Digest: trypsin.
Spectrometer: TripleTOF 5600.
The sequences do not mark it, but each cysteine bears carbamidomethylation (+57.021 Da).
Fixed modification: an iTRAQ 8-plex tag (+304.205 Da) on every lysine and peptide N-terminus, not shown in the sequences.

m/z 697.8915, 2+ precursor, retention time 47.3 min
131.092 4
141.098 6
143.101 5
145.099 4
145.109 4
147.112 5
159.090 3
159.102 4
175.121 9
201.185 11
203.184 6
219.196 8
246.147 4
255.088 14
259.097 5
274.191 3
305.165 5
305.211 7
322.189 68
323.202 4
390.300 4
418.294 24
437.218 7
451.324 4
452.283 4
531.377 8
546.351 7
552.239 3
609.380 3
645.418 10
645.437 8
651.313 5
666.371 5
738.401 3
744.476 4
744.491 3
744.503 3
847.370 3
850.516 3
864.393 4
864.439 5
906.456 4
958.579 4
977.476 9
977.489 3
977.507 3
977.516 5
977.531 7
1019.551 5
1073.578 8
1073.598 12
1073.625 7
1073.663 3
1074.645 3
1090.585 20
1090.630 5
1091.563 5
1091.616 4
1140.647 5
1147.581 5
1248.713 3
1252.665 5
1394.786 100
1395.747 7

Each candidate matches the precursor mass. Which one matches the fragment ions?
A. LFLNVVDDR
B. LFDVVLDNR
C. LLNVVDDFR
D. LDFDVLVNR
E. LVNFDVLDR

C, namely LLNVVDDFR.

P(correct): 99%
Peaks accounted for: y1 (175.121) | y2-17 (305.165) | cleaved tag (305.211) | y2 (322.189) | a1 (390.300) | b1 (418.294) | y3 (437.218) | b2 (531.377) | y4 (552.239) | b3 (645.418) | y5 (651.313) | b4 (744.491) | b6 (958.579) | y8 (977.507) | b7 (1073.625) | p (1394.786)